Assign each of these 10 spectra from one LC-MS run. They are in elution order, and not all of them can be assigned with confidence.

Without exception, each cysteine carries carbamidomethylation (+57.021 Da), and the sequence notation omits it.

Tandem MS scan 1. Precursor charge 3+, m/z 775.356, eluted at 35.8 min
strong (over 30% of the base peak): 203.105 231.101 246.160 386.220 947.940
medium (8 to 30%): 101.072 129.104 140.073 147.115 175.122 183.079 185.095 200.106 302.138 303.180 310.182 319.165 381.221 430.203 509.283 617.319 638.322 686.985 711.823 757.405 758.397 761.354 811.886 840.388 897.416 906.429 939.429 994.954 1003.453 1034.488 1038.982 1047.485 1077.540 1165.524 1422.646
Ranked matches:
* TEAQTNGTVEQMQMHEQAYK [0.99]
Monoisotopic mass: 2323.0209 Da | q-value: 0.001
Labelled peaks:
  101.072 imm Q
  129.104 y1-H2O
  147.115 y1
  200.106 AQ internal
  203.105 a2
  231.101 b2
  302.138 b3
  310.182 y2
  381.221 y3
  430.203 b4
  509.283 y4
  638.322 y5
  711.823 y11++
  761.354 y12++
  811.886 y13++
  840.388 y14++
  897.416 y15++
  906.429 y7
  939.429 y16-NH3++
  947.940 y16++
  1003.453 y17-NH3++
  1034.488 y8
  1038.982 y18-NH3++
  1047.485 y18++
  1165.524 y9
  1422.646 y11

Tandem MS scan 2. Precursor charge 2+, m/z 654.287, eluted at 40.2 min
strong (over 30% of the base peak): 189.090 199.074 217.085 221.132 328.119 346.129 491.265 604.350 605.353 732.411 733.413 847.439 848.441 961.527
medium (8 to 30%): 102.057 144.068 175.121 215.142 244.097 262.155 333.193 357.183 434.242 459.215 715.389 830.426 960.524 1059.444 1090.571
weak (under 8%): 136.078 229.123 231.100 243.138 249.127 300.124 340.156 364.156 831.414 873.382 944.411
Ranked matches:
* TFDASDYEMTK [0.90]
Monoisotopic mass: 1306.5387 Da | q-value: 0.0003
Labelled peaks:
  102.057 imm E
  136.078 imm Y
  221.132 a2
  249.127 b2
  364.156 b3
  873.382 y7
  944.411 y8
  1059.444 y9
Likely co-fragmented peptide: DTELDQLGTASR [z=2] - y1 175.121, b2 217.085, y2 262.155, y3 333.193, b3 346.129, y4 434.242, b4 459.215, y5 491.265, y6 604.350, y7 732.411, y8 847.439, y9 960.524

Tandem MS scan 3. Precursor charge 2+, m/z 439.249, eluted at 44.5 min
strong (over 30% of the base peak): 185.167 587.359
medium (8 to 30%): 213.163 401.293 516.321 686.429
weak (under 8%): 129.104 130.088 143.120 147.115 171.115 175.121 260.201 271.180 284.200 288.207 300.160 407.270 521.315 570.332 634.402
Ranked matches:
* ENLNFLK [0.90]
Monoisotopic mass: 876.4705 Da | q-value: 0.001
Labelled peaks:
  129.104 y1-H2O
  130.088 y1-NH3
  147.115 y1
  260.201 y2
  407.270 y3
  521.315 y4
  634.402 y5

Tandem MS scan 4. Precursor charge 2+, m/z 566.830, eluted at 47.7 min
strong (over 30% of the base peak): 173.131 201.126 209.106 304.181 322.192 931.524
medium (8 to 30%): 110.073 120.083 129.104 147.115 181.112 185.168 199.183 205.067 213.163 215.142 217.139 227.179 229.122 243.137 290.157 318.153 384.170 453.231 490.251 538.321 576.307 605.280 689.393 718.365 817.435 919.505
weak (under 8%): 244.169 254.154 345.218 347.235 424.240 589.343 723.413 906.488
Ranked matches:
* LLVAM(ox)PFPTK [0.65]
* SILELNDVTK as its M+1 isotope [0.15]
Another sequence also explains some of the peaks.
Labelled peaks for the leading candidate:
  120.083 imm F
  129.104 y1-H2O
  147.115 y1
  199.183 a2
  227.179 b2
  345.218 y3
  589.343 y5
  718.365 y6-H2O
  906.488 y8
Likely co-fragmented peptide: M(ox)GLVLDMSPR [z=2] - b2 205.067, b3 318.153, y4 490.251, y5 605.280, y7 817.435

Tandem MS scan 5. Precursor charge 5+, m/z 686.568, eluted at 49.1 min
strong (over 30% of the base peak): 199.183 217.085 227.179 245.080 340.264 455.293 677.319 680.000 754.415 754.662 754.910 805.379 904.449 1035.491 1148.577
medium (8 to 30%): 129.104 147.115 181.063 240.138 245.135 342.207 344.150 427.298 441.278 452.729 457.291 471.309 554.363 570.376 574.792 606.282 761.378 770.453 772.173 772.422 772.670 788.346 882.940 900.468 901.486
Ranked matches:
* DEVAPEELAHEKEVLTQQALNEGKPANIVEK [0.60]
Labelled peaks:
  147.115 y1
  217.085 a2
  245.080 b2
  344.150 b3
  770.453 y7

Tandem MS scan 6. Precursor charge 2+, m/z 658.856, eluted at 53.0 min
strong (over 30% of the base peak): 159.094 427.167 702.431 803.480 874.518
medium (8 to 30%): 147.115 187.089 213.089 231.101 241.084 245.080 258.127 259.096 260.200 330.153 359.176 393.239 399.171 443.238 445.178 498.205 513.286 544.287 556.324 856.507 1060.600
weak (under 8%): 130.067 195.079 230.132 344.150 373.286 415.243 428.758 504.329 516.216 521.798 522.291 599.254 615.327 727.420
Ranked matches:
* DEVFVIEVNPR [0.90]
Monoisotopic mass: 1315.6772 Da | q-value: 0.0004
Labelled peaks:
  245.080 b2
  344.150 b3
  727.420 y6

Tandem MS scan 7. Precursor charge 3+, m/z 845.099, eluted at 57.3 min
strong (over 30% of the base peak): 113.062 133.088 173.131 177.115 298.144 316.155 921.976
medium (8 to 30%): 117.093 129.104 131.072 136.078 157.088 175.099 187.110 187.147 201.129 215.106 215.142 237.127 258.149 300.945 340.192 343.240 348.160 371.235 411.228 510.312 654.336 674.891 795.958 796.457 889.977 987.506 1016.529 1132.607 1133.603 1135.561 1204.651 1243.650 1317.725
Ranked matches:
* DVTIFDPAVGTGNLLM(ox)TVHNQM(ox)K [0.60]
Labelled peaks:
  187.110 a2
  215.106 b2
  298.144 b3-H2O
  316.155 b3
  348.160 M(ox)TV internal
  411.228 b4-H2O
  921.976 y17++

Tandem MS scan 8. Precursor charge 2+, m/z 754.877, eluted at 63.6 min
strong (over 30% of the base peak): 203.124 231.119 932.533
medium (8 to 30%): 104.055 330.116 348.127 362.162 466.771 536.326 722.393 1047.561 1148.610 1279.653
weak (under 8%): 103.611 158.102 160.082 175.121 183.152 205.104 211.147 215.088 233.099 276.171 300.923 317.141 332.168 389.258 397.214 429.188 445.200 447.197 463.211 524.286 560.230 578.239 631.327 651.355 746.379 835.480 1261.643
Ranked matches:
* QNWSDILNM(ox)LMK [0.30]
* QNWSDILNMLM(ox)K [0.25]
The fragments leave the site open.
Labelled peaks for the leading candidate:
  104.055 imm M
  429.188 b3

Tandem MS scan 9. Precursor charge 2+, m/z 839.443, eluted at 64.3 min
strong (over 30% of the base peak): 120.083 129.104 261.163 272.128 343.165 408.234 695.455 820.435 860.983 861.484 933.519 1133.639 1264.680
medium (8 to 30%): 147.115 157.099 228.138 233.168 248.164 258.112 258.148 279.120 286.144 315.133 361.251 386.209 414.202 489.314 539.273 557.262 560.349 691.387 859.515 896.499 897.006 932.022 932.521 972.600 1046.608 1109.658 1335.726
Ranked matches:
* GVDAAMSLLEMAQLTK [0.99]
Monoisotopic mass: 1676.8477 Da | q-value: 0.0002
Labelled peaks:
  129.104 a2
  147.115 y1
  157.099 b2
  248.164 y2
  258.112 DAA internal
  272.128 b3
  286.144 VDA internal
  343.165 b4
  361.251 y3
  386.209 a5
  414.202 b5
  489.314 y4
  560.349 y5
  691.387 y6
  820.435 y7
  933.519 y8
  1046.608 y9
  1133.639 y10
  1264.680 y11
  1335.726 y12
Likely co-fragmented peptide: LFFMIAAPASGADLHLQTIAALSR [z=3] - b2 261.163, b3 408.234, b4 539.273, y8 859.515, y9 972.600, y10 1109.658

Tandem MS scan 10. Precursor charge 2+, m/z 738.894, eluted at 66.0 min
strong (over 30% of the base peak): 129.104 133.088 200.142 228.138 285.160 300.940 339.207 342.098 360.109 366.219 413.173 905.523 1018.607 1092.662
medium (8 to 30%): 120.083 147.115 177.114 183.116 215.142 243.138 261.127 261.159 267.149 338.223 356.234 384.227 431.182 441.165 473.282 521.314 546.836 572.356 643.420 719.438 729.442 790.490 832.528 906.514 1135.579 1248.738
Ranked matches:
* EDDVLDFAQALIK [0.99]
Monoisotopic mass: 1475.7508 Da | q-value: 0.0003
Labelled peaks:
  120.083 imm F
  129.104 y1-H2O
  147.115 y1
  342.098 b3-H2O
  360.109 b3
  441.165 b4-H2O
  643.420 y6
  790.490 y7
  905.523 y8
  1018.607 y9
Likely co-fragmented peptide: QVGVPYIVVFLNK [z=2] - b2 228.138, y2 261.159, b3 285.160, b4 384.227, y4 521.314, y9 1092.662

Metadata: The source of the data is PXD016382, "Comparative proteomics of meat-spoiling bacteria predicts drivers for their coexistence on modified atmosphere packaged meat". Protease used: trypsin. The mass spectrometer used was Q Exactive HF-X, with HCD as the fragmentation method.